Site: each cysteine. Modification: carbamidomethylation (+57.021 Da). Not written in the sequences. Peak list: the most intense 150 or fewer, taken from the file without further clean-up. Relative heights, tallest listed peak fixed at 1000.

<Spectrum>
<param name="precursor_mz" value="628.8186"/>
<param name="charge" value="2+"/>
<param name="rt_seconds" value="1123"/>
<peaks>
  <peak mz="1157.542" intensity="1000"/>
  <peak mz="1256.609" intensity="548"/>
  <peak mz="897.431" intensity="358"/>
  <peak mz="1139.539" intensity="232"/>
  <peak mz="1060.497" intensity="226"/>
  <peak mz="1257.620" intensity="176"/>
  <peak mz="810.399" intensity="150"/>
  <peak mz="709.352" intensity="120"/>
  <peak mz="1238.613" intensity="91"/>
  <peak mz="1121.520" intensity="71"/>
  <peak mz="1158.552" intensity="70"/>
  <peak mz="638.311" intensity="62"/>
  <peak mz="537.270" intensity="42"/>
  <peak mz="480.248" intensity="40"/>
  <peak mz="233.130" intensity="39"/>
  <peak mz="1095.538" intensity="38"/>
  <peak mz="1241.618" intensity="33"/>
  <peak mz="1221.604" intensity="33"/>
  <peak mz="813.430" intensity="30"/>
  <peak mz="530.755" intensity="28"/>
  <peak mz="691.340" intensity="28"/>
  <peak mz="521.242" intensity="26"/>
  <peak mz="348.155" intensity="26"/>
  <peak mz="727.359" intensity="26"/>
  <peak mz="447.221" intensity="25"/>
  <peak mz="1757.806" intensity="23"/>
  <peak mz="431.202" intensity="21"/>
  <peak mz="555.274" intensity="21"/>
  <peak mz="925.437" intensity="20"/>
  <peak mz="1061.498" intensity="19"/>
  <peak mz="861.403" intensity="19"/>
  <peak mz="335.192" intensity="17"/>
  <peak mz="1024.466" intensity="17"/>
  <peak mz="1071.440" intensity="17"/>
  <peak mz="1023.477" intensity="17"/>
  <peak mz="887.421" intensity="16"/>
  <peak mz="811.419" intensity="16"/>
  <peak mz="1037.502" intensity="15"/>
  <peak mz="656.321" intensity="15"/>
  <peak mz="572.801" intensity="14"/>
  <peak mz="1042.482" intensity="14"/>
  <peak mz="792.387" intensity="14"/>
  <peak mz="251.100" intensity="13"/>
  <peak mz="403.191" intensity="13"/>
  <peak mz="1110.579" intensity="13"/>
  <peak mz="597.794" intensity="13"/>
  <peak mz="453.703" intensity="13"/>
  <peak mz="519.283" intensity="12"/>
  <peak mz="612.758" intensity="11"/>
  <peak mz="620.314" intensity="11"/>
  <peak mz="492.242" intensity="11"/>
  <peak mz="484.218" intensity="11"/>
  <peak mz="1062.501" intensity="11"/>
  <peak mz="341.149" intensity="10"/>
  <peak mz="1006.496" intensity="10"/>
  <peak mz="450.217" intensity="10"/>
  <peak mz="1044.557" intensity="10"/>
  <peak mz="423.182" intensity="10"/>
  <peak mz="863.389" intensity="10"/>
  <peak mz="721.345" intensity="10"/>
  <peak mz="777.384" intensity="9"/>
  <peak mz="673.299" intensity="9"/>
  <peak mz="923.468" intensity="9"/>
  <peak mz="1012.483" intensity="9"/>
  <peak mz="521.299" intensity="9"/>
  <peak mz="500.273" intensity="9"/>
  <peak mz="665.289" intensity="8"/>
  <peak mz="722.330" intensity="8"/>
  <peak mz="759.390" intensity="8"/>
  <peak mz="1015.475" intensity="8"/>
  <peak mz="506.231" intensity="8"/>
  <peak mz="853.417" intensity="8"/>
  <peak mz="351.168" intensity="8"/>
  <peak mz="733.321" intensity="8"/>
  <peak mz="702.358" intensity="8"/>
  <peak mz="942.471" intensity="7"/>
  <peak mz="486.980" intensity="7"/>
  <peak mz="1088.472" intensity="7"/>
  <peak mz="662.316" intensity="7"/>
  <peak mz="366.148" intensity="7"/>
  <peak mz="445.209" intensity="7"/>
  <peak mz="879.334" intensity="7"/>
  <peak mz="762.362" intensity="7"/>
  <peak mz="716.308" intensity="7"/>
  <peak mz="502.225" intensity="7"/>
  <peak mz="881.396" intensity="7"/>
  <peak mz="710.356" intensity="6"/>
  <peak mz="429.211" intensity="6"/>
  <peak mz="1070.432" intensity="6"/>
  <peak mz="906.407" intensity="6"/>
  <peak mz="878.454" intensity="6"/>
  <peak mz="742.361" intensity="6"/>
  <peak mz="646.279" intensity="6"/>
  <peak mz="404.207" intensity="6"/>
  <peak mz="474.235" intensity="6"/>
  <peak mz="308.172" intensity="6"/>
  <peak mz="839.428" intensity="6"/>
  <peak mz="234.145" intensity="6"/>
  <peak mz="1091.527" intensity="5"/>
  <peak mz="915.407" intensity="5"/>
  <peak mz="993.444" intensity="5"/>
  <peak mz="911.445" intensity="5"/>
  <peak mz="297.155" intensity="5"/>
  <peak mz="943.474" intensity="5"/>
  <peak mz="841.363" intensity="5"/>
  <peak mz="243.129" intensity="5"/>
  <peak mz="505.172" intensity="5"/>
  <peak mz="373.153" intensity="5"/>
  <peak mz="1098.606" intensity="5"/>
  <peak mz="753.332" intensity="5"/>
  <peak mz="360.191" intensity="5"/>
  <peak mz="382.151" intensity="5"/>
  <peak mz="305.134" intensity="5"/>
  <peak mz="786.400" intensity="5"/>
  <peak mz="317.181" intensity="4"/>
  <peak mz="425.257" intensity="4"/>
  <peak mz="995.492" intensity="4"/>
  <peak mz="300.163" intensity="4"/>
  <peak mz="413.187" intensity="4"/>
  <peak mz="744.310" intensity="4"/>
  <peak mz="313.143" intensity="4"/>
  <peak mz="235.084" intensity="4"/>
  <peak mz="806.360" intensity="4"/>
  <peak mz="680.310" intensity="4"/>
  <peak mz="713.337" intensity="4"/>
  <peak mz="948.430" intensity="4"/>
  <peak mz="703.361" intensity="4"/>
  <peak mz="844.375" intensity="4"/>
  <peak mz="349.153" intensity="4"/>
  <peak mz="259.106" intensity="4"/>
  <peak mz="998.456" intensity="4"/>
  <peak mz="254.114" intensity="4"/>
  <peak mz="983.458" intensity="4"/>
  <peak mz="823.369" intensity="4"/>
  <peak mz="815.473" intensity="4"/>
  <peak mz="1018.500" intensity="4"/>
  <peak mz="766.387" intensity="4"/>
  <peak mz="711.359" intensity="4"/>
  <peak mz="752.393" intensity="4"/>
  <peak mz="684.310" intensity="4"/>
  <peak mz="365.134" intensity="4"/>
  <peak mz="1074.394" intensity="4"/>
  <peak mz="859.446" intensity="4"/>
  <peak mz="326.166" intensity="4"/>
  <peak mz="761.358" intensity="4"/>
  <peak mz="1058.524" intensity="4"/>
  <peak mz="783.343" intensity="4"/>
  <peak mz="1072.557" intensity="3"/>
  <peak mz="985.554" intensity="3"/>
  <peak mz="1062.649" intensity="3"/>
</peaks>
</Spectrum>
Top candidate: not identified

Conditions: The origin of the sample is Flavobacterium johnsoniae. The sample was digested using trypsin. Tandem mass spectra were obtained on timsTOF Pro.